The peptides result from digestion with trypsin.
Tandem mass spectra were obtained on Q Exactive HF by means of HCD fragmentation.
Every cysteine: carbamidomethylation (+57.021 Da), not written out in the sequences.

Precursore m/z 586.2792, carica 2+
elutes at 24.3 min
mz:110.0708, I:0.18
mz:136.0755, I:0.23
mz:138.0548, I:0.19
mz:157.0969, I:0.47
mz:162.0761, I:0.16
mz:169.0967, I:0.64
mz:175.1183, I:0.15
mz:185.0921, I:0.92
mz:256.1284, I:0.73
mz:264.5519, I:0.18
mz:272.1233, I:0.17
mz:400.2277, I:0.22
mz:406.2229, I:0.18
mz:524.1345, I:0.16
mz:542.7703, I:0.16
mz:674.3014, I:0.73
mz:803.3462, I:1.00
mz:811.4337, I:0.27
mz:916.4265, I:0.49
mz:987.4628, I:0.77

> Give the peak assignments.
175.1183 (y1 +R) | 400.2277 (y3 +PQ) | 674.3014 (y5 +NC) | 803.3462 (y6 +E) | 916.4265 (y7 +L) | 987.4628 (y8 +A) | 185.0921 (b2 +SP) | 256.1284 (b3 +A) | 157.0969 (a2) | 169.0967 (internal-PA)

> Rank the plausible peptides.
SPALENCPQR
Conf.: very high, 99%